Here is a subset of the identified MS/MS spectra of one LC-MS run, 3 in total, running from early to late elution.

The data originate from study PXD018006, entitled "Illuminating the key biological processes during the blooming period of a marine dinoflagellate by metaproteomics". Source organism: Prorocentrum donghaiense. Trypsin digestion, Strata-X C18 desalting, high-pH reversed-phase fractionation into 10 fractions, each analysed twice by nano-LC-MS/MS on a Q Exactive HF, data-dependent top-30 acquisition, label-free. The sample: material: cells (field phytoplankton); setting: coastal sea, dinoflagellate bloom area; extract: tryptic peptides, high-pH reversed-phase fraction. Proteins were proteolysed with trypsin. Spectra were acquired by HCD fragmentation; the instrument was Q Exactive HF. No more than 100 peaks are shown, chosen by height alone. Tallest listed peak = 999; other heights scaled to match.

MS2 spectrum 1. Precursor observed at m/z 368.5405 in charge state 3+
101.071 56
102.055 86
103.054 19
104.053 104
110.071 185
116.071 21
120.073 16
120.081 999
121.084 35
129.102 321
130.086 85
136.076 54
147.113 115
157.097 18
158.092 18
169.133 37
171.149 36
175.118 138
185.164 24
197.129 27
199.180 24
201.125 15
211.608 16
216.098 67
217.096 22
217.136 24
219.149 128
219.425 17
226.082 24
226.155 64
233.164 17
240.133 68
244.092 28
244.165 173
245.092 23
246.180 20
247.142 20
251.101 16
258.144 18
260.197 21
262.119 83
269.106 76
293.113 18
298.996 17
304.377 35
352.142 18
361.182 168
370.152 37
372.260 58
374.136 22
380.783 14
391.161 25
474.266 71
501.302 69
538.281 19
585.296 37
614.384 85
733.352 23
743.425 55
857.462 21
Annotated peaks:
E immonium 102.055
F immonium 120.081
F immonium iso1 121.084
y1-18 129.102
y1-17 130.086
y1 147.113
int. NE-28 216.098
a2 219.149
int. NE-18 226.082
y2-18 226.155
int. EK-18 240.133
int. NE 244.092
y2 244.165
b2 247.142
int. EK 258.144
int. FN 262.119
b3 361.182
y3 372.260
int. FNE 391.161
y4 501.302
b5-18 585.296
y5 614.384
y6 743.425
y7 857.462
Assignment: VFNELEKPK (almost certain)

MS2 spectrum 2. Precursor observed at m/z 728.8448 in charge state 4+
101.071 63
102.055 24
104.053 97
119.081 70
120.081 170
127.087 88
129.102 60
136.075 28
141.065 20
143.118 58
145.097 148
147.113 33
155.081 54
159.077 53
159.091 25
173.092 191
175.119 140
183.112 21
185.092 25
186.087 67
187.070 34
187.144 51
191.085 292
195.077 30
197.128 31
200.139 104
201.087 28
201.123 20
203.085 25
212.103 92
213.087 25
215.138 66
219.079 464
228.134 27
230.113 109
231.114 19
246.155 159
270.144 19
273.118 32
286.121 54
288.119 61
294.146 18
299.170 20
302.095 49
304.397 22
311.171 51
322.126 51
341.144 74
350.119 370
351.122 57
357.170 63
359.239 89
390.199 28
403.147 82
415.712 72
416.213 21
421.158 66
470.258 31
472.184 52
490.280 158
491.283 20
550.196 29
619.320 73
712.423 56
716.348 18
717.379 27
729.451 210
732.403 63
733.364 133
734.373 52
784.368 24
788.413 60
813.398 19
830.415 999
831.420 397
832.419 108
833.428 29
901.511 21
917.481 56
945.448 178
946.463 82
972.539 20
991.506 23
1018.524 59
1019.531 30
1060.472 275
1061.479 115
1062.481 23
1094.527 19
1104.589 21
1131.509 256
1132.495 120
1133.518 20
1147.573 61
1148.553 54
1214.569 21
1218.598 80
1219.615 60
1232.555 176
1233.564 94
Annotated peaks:
Q immonium 101.071
E immonium 102.055
M immonium 104.053
F immonium 120.081
int. TG-18 141.065
int. TA-28 145.097
int. TA-18 155.081
int. TG 159.077
int. TA 173.092
y1 175.119
int. DP-28 185.092
int. GQ 186.087
int. AD 187.070
int. IT-28 187.144
int. IT-18 197.128
int. NI-28 200.139
b2 203.085
int. PN 212.103
int. DP 213.087
int. IT 215.138
int. NI 228.134
y2 246.155
int. SAN 273.118
int. ETG 288.119
int. ANI 299.170
int. ADD 302.095
int. PNE 341.144
y3 359.239
int. TADD 403.147
y7(2+) 415.712
y7(2+) iso1 416.213
int. PNEM 472.184
y4 490.280
y4 iso1 491.283
y5 619.320
y6 733.364
y6 iso1 734.373
b15(2+) 784.368
y7-17 813.398
y7 830.415
y7 iso1 831.420
y7 iso2 832.419
y7 iso3 833.428
y8 945.448
y9 1060.472
y9 iso1 1061.479
y9 iso2 1062.481
y10 1131.509
y11 1232.555
y11 iso1 1233.564
Assignment: MAMTETGQGKLFSANITADDPNEMIAR (almost certain)

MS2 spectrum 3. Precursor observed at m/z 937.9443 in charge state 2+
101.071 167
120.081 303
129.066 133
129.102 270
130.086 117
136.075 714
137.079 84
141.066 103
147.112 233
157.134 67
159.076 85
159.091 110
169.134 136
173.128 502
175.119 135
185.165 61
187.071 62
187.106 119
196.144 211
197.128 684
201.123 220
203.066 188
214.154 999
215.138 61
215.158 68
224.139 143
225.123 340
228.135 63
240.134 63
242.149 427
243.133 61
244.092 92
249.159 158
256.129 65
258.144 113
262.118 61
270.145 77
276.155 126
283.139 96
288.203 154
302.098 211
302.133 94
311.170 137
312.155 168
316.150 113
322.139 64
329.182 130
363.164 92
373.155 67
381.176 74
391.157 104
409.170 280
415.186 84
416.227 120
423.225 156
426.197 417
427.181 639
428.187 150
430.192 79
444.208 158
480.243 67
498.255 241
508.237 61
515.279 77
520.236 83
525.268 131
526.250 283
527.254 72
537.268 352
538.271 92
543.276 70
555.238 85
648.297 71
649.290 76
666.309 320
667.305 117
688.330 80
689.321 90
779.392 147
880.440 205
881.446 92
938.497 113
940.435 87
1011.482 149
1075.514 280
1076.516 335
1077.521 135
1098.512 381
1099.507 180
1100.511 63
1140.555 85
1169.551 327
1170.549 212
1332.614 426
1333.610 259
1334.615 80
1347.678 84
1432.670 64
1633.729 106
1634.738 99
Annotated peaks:
a1 101.071
F immonium 120.081
y1-18 129.102
y1-17 130.086
Y immonium 136.075
Y immonium iso1 137.079
int. AS-18 141.066
y1 147.112
int. AS 159.076
int. LS-28 173.128
int. TI-18 197.128
int. LS 201.123
int. SD 203.066
a2 214.154
int. TI 215.138
a2 iso1 215.158
b2-18 224.139
b2-17 225.123
b2 242.149
int. IE 243.133
int. EN 244.092
y2-18 258.144
int. NF 262.118
y2 276.155
int. SDV 302.133
b3-18 311.170
b3-17 312.155
int. LSD 316.150
int. YAS 322.139
b3 329.182
y3 423.225
b4-18 426.197
b4-17 427.181
b4-17 iso1 428.187
b4 444.208
a5 515.279
y4-17 520.236
b5-18 525.268
b5-17 526.250
b5-17 iso1 527.254
y4 537.268
y4 iso1 538.271
b5 543.276
y5-18 648.297
y5 666.309
b6-18 688.330
y6 779.392
y7 880.440
y7 iso1 881.446
y8 1011.482
y9 1098.512
y9 iso1 1099.507
y9 iso2 1100.511
y10 1169.551
y10 iso1 1170.549
y11 1332.614
y11 iso1 1333.610
y11 iso2 1334.615
y14 1633.729
y14 iso1 1634.738
Assignment: QLSDVYASMTIENFEK (almost certain)